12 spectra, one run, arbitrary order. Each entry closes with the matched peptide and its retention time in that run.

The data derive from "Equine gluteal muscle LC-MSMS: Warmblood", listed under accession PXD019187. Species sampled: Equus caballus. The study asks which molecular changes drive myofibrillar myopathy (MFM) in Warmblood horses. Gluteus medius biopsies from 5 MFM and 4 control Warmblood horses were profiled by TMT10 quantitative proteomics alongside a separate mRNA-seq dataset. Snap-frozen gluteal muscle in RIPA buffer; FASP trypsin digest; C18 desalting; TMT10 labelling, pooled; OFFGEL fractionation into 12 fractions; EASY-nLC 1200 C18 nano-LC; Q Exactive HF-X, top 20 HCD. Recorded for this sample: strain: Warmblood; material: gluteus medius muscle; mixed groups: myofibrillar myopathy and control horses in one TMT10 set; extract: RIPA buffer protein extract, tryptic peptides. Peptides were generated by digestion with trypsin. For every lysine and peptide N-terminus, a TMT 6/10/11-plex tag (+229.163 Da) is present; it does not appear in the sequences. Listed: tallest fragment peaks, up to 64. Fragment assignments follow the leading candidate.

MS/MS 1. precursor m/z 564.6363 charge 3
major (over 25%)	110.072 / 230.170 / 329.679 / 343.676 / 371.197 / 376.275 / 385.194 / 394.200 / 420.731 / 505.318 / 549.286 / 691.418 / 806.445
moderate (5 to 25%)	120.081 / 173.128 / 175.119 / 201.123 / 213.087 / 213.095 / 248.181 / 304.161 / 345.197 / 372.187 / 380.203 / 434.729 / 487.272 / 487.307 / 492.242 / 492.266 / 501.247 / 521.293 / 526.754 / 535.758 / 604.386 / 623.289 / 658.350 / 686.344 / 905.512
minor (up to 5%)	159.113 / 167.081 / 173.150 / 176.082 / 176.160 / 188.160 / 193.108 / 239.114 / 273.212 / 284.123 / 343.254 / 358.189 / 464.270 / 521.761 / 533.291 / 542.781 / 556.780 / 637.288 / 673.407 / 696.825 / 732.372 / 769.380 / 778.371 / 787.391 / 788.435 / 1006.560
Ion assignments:
y1 376.275
y2 505.318
y3 604.386
y4 691.418
y5 806.445
y6 905.512
y7 1006.560
b1 345.197
b2 492.266
b3 549.286
b4 686.344
b4(2+) 343.676
b5 787.391
b5(2+) 394.200
b7(2+) 501.247
y2-H2O 487.307
y4-H2O 673.407
y5-H2O 788.435
b5-H2O 769.380
b5-H2O(2+) 385.194
b6-H2O(2+) 434.729
b7-H2O(2+) 492.242
b8-H2O(2+) 535.758
a2 464.270
a3 521.293
a4 658.350
internal TV-CO 173.128
internal TV 201.123
internal HT 239.114
Imm-H 110.072
Imm-F 120.081
tag ion 230.170
Rank 1: DFGHTVDSVEK
Posterior probability: 0.99
Recorded at 49.3 min

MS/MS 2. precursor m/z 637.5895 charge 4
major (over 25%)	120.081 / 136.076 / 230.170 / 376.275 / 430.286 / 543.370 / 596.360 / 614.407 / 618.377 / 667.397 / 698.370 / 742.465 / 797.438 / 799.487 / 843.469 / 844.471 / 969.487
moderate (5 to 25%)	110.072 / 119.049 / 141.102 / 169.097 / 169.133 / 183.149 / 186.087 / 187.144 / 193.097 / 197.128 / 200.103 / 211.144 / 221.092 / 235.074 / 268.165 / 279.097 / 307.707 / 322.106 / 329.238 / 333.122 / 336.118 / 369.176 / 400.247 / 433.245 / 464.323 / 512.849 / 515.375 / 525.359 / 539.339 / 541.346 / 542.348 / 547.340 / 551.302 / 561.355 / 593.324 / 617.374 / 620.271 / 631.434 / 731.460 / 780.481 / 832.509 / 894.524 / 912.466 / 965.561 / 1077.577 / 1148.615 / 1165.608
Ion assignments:
y1 376.275
y2 539.339
y3 596.360
y4 667.397
y5 780.481
y6 894.524
y7 965.561
b1 329.238
b2 430.286
b3 543.370
b4 614.407
b5 742.465
b6 799.487
b8 1077.577
b9 1148.615
b3-H2O 525.359
a3 515.375
internal QG 186.087
internal GY-CO 193.097
internal AQ 200.103
internal GY 221.092
internal SM[Oxidation] 235.074
internal YD 279.097
internal SSM[Oxidation] 322.106
internal M[Oxidation]AN 333.122
internal GYD 336.118
Imm-Y 136.076
tag ion 230.170
Rank 1: VTIAQGYDALSSM[Oxidation]ANIAGYK
Posterior probability: 0.99
Further peaks fit a co-eluting peptide: SSFFVNGLTLGGQK, charge 3, m/z 638.36; its peaks: b3 551.302, y3 561.355, y4 618.377, b4 698.370, y5 731.460, b5 797.438, y6 832.509
Recorded at 80.9 min

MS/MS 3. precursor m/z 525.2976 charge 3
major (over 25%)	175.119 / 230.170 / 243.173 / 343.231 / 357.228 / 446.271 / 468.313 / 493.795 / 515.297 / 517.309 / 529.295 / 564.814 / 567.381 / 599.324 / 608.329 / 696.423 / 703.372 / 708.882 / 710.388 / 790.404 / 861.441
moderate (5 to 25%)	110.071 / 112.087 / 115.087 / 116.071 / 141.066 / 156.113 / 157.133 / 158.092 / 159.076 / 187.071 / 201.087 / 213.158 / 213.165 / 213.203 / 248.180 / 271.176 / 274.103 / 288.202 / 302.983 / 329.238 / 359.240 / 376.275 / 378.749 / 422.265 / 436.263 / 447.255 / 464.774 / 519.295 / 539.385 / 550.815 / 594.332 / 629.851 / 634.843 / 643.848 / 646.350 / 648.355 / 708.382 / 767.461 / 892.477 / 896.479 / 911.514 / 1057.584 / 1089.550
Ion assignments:
y1 175.119
y2 288.202
y3 359.240
y4 446.271
y5 517.309
y6 646.350
y7 703.372
y8 790.404
y9 861.441
y11 1089.550
b1 329.238
b2(2+) 243.173
b4(2+) 357.228
b6(2+) 436.263
b7(2+) 464.774
b8 1057.584
b8(2+) 529.295
b9(2+) 564.814
b10(2+) 608.329
b11(2+) 643.848
y1-NH3 158.092
y2-NH3 271.176
b2-NH3 468.313
b3-NH3 567.381
b4-NH3 696.423
b5-NH3 767.461
b7-NH3 911.514
b10-H2O(2+) 599.324
b11-H2O(2+) 634.843
parent-H2O(3+) 519.295
internal AS-H2O 141.066
internal AS 159.076
internal GE 187.071
internal EA 201.087
internal SGE 274.103
Imm-R-NH3 112.087
tag ion 230.170
Rank 1: VRVEASGEASALR
Posterior probability: 0.99
Recorded at 39.3 min

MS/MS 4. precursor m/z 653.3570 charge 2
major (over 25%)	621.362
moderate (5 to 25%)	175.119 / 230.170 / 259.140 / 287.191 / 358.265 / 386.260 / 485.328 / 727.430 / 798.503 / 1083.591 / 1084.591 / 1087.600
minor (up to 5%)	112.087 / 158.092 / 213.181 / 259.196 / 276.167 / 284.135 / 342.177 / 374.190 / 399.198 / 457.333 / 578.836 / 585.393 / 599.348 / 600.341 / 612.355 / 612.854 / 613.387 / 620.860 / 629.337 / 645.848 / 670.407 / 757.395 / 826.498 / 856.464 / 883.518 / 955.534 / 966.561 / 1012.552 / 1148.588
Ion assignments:
y1 175.119
y2 276.167
b1 287.191
b2 386.260
b3 485.328
b4 613.387
b5 670.407
b6 727.430
b7 826.498
b8 883.518
y1-NH3 158.092
y2-NH3 259.140
y7-CH4SO 629.337
y8-CH4SO 757.395
y9-CH4SO 856.464
y10-CH4SO 955.534
b9-CH4SO 966.561
b9-H2O 1012.552
a1 259.196
a2 358.265
a3 457.333
a4 585.393
a7 798.503
parent-CH4SO(2+) 621.362
internal VQGG 342.177
Imm-R-NH3 112.087
tag ion 230.170
Rank 1: GVVQGGVGM[Oxidation]TR
Posterior probability: 0.99
Recorded at 32.6 min

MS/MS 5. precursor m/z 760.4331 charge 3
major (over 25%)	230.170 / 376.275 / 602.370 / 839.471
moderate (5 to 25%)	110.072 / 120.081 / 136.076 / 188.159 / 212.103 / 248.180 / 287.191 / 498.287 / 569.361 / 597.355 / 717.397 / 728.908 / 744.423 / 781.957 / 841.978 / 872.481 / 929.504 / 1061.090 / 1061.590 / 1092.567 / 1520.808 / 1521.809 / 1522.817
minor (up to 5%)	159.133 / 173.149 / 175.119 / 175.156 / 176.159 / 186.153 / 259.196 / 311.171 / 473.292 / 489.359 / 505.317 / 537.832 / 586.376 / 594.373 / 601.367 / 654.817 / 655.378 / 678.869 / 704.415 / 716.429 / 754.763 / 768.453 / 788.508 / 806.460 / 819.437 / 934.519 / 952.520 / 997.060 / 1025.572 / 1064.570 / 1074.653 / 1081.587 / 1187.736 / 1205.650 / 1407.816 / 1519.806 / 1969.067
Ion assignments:
y1 376.275
y2 505.317
y3 602.370
y4 717.397
y5 1074.653
y5(2+) 537.832
y6 1187.736
y6(2+) 594.373
y8 1407.816
y8(2+) 704.415
y10(2+) 841.978
y13(2+) 997.060
b1 287.191
b3 498.287
b4 597.355
b5 744.423
b6 872.481
b7 929.504
b8 1092.567
b9 1205.650
b10(2+) 781.957
b11(2+) 839.471
b13(2+) 952.520
a1 259.196
a4 569.361
a5 716.429
a8 1064.570
parent-NH3(3+) 754.763
internal PN 212.103
internal PNV 311.171
internal KD 473.292
internal LKD 586.376
Imm-F 120.081
Imm-Y 136.076
tag ion 230.170
Rank 1: GPNVFQGYLKDPEK
Posterior probability: 0.99
Recorded at 66.2 min

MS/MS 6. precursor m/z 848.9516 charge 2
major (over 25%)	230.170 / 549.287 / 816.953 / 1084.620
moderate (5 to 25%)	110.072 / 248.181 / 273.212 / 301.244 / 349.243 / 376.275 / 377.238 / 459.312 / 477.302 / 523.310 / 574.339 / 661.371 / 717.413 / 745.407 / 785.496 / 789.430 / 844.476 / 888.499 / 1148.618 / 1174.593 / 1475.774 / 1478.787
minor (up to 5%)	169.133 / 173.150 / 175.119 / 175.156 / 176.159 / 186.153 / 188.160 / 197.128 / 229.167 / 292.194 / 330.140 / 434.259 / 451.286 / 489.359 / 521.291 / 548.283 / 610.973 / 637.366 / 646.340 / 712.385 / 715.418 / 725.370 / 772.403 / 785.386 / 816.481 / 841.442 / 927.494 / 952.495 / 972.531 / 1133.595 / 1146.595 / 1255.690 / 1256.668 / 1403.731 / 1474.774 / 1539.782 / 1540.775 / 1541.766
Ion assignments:
y1 376.275
y2 523.310
y4 725.370
y6 952.495
y8 1148.618
b1 377.238
b2 434.259
b3 549.287
b4 646.340
b5 745.407
b6 844.476
b7 972.531
b9 1174.593
y2-CH4SO 459.312
y3-CH4SO 574.339
y4-CH4SO 661.371
y5-CH4SO 789.430
y6-CH4SO 888.499
y8-CH4SO 1084.620
y10-CH4SO 1256.668
a1 349.243
a3 521.291
a5 717.413
a6 816.481
a9 1146.595
parent-CH4SO(2+) 816.953
tag ion 230.170
Rank 1: FGDPVVQSDM[Oxidation]K
Posterior probability: 0.99
Recorded at 56.7 min

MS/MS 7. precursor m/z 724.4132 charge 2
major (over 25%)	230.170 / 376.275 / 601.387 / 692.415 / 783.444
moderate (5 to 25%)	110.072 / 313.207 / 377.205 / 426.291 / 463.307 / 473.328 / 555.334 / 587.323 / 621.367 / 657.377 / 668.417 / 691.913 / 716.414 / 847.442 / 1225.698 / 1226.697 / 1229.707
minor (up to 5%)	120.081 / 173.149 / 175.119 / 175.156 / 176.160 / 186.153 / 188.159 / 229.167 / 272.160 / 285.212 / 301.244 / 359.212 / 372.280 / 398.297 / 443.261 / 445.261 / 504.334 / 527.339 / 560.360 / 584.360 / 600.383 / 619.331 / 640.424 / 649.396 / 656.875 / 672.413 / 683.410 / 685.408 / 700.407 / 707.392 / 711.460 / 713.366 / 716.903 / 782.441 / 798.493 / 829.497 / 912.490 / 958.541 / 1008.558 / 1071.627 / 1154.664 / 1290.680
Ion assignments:
y1 376.275
y2 504.334
y3 601.387
y4 716.414
y5 829.497
y6 958.541
y7 1071.627
b1 377.205
b3 619.331
b5 847.442
y3-NH3 584.360
b2-CH4SO 426.291
b3-CH4SO 555.334
b4-CH4SO 668.417
b5-CH4SO 783.444
b7-CH4SO 1008.558
parent-CH4SO(2+) 692.415
tag ion 230.170
Rank 1: M[Oxidation]LELDPQK
Posterior probability: 0.99
Recorded at 55.9 min

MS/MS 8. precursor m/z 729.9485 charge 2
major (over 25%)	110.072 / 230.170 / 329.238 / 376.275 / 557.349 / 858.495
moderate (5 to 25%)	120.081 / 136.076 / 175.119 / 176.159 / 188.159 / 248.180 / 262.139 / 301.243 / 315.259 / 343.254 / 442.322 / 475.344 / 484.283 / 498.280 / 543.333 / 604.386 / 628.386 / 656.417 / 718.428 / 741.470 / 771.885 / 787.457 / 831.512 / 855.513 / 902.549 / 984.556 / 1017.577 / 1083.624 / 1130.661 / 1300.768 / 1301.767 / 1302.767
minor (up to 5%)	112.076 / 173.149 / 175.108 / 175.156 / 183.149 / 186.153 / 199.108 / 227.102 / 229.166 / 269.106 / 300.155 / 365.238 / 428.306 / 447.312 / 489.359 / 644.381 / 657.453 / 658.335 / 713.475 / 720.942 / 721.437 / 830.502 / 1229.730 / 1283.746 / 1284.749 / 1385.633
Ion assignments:
y1 376.275
y2 475.344
y3 604.386
y4 718.428
y5 831.512
y6 902.549
y7 1017.577
y8 1130.661
b1 329.238
b2 442.322
b3 557.349
b4 628.386
b5 741.470
b6 855.513
b7 984.556
b8 1083.624
a1 301.243
a5 713.475
parent-H2O(2+) 720.942
parent-NH3(2+) 721.437
internal LDA 300.155
tag ion 230.170
Rank 1: VLDALNEVK
Posterior probability: 0.99
Recorded at 73.1 min

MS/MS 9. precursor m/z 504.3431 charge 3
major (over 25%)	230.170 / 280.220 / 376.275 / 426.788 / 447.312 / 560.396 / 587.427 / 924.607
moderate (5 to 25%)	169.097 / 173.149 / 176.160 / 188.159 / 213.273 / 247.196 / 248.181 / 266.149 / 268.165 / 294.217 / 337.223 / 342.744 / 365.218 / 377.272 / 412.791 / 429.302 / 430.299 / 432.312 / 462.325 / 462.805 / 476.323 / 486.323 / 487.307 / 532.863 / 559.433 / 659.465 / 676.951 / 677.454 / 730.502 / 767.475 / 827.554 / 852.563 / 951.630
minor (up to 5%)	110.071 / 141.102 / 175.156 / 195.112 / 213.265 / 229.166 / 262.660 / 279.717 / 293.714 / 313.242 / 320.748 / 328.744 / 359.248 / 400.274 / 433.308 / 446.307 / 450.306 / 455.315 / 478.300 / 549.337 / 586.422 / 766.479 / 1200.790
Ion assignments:
y1 376.275
y2 447.312
y3 560.396
y4 659.465
y5 730.502
y6 827.554
y7 924.607
y7(2+) 462.805
b1 587.427
b1(2+) 294.217
b2(2+) 342.744
b4 852.563
b4(2+) 426.788
b5 951.630
b5(2+) 476.323
b6(2+) 532.863
y1-NH3 359.248
y2-H2O 429.302
a1 559.433
internal PA-CO 141.102
internal PA 169.097
internal PP 195.112
internal PPA 266.149
internal PAV 268.165
internal PPAV 365.218
internal PPAVI 478.300
internal PPAVIA 549.337
tag ion 230.170
Rank 1: KPPAVIAK
Posterior probability: 0.99
Recorded at 42.3 min

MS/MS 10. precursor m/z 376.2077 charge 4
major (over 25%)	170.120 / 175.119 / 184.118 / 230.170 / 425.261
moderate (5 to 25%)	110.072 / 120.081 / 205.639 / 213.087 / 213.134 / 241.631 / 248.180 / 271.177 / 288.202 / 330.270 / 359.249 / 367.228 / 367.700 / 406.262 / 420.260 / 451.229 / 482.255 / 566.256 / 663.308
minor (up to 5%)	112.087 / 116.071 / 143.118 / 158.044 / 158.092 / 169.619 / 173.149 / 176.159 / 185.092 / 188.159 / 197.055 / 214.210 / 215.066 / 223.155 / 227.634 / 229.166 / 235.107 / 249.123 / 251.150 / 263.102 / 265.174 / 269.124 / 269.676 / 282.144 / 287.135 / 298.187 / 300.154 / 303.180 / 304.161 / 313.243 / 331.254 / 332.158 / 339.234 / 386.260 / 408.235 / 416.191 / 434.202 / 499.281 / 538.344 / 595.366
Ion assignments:
y1 175.119
y2 304.161
y3 451.229
y4 566.256
y5 663.308
y5(2+) 332.158
b1 367.228
b1(2+) 184.118
b2 482.255
b2(2+) 241.631
b3(2+) 420.260
y1-NH3 158.092
y2-NH3 287.135
y3-NH3 434.202
a1 339.234
Imm-H 110.072
Imm-R-NH3 112.087
Imm-F 120.081
tag ion 230.170
Rank 1: HDKPDFER
Posterior probability: 0.99
Recorded at 31.1 min

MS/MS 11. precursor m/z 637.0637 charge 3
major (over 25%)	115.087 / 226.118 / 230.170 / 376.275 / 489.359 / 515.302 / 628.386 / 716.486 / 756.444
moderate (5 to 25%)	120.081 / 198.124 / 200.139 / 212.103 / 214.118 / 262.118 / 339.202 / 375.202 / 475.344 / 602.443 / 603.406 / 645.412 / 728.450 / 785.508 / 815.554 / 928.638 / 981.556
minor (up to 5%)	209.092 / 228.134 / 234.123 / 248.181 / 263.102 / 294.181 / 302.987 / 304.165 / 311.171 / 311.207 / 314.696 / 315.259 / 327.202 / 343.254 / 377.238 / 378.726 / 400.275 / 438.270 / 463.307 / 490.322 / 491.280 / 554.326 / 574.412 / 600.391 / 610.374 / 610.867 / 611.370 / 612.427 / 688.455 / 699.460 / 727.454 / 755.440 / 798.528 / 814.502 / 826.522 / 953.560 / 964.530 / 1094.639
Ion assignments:
y1 376.275
y2 489.359
y3 602.443
y4 716.486
y5 815.554
y6 928.638
b1 343.254
b2 400.275
b3 515.302
b4 628.386
b5 756.444
b7 981.556
b8 1094.639
y4-NH3 699.460
y5-NH3 798.528
b4-H2O 610.374
b7-NH3 964.530
a1 315.259
a4 600.391
a5 728.450
a7 953.560
internal QP-CO 198.124
internal NL-CO 200.139
internal VN 214.118
internal QP 226.118
internal NL 228.134
internal IVN 327.202
internal LQP 339.202
internal PQIV 438.270
tag ion 230.170
Rank 1: IGDLQPQIVNLLK
Posterior probability: 0.99
Recorded at 89.5 min

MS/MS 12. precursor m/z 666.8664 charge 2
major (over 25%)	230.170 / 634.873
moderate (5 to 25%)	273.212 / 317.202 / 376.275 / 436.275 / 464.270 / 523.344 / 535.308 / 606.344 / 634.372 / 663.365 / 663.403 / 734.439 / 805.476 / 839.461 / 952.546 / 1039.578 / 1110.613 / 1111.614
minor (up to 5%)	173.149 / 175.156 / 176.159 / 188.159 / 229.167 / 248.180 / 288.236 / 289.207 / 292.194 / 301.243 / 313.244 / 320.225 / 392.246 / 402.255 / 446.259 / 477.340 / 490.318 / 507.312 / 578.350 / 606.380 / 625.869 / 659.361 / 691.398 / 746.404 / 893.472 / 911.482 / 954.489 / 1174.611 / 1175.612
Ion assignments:
y1 376.275
y2 523.344
b1 317.202
b2 464.270
b3 535.308
b4 606.344
b5 663.365
y3-CH4SO 606.380
y4-CH4SO 663.403
y5-CH4SO 734.439
y6-CH4SO 805.476
y7-CH4SO 952.546
b2-H2O 446.259
b6-CH4SO 746.404
b7-CH4SO 893.472
a1 289.207
a2 436.275
a3 507.312
a4 578.350
parent-CH4SO(2+) 634.873
tag ion 230.170
Rank 1: SFAAGM[Oxidation]FK
Posterior probability: 0.99
Recorded at 57.0 min